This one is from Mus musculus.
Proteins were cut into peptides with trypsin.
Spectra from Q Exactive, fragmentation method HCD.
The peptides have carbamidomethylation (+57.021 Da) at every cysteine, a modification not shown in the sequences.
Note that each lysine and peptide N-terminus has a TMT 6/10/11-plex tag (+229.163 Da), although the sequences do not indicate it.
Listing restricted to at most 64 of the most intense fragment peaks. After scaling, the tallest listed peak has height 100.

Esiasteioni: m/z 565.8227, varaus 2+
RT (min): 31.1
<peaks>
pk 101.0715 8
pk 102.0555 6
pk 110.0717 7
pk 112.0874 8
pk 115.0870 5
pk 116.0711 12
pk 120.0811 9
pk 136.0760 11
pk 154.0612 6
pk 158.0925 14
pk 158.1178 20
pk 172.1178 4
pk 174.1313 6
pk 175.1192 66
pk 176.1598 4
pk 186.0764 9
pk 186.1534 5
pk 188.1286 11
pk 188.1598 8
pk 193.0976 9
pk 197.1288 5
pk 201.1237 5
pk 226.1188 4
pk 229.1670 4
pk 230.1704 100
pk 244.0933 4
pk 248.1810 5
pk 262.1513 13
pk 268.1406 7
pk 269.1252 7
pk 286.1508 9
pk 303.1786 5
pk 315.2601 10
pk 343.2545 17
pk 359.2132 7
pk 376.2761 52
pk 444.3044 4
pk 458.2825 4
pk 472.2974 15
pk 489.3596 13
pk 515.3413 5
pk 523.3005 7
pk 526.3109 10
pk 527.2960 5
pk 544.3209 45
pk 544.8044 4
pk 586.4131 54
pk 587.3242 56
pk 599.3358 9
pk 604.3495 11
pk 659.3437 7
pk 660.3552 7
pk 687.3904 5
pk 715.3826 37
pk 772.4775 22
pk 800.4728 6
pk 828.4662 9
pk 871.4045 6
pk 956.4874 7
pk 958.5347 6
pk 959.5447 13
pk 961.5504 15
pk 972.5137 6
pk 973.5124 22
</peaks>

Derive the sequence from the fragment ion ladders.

With m/z 565.8227 and charge 2+, the precursor has a neutral mass of 1129.631 Da.

y-ion series, C-terminus onward, starting at 19.018 (water plus a proton):
y1 175.1192: +156.1014 = R
y2 303.1786: +128.0594 = Q
y4 544.3209: +241.1423 = a gap consistent with L/I + Q
y5 659.3437: +115.0228 = D
MH+ minus the last y ion: 471.29 = a gap consistent with E + L/I, after taking off the terminal +229.16

b series | from N-terminus | start H+ (1.007):
b1 343.2545: +342.2472 = L/I with the terminal +229.16
b2 472.2974: +129.0429 = E
b3 587.3242: +115.0268 = D
b4 715.3826: +128.0584 = Q
b5 828.4662: +113.0836 = L/I
Spacing between the final b ion and MH+ minus water: 284.16 = a gap consistent with Q + R

The peptide assignment is LEDQLQR, for which the calculated mass is 1129.629 Da. Telling L from I takes more than these masses.

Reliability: 98%
Peak identities: 101.0715: immonium Q, 102.0555: immonium E, 112.0874: immonium R-NH3, 158.0925: y1-NH3, 175.1192: y1, 230.1704: whole tag, 286.1508: y2-NH3, 303.1786: y2, 315.2601: a1, 343.2545: b1, 444.3044: a2, 472.2974: b2, 526.3109: y4-H2O, 527.2960: y4-NH3, 544.3209: y4, 587.3242: b3, 659.3437: y5, 687.3904: a4, 715.3826: b4, 800.4728: a5, 828.4662: b5